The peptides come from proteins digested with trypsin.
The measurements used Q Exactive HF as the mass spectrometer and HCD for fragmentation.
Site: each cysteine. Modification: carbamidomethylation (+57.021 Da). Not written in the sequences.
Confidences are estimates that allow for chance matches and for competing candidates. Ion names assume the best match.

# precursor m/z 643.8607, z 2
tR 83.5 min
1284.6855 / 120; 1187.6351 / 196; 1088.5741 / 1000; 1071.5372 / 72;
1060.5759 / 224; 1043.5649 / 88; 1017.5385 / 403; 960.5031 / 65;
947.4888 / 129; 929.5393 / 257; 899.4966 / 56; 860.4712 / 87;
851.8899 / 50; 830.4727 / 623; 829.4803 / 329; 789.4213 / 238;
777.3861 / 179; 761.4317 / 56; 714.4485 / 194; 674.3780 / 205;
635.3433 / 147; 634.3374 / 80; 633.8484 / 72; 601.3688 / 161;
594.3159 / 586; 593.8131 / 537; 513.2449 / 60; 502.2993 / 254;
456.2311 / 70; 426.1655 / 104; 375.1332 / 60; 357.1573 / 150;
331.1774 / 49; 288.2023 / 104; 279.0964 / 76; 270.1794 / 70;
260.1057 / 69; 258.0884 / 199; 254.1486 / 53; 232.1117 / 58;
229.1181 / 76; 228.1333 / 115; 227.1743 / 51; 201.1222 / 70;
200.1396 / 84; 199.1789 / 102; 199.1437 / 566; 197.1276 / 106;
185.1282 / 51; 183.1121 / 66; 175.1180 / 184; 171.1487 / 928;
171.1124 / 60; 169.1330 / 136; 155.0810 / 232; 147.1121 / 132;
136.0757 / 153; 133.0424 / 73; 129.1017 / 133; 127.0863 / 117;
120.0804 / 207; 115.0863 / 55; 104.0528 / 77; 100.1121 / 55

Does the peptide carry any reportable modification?
No, none.

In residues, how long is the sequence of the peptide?
12 amino acid residues.

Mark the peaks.
147.1121 = y1 | 502.2993 = y4 | 601.3688 = y5 | 714.4485 = y6 | 829.4803 = y7 | 960.5031 = y8 | 1017.5385 = y9 | 1088.5741 = y10 | 1187.6351 = y11 | 594.3159 = y11++ | 199.1437 = b2 | 270.1794 = b3 | 129.1017 = y1-H2O | 1071.5372 = y10-NH3 | 171.1487 = a2 | 635.3433 = precursor-NH3++ | 171.1124 = internal VA | 201.1222 = internal DL-CO | 228.1333 = internal VAG | 229.1181 = internal DL | 260.1057 = internal AGM | 375.1332 = internal AGMD | 104.0528 = immonium M

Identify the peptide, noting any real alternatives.
1) VVAGMDLVNQIK: 99%

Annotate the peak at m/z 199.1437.
Ion: b2. m/z: 199.1437. Corresponds to the first 2 residues (VV), charge 1+.

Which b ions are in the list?
b2 and b3.

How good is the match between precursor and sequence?
The error is +0.3 ppm relative to the theoretical m/z of 643.8605.

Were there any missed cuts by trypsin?
No, none.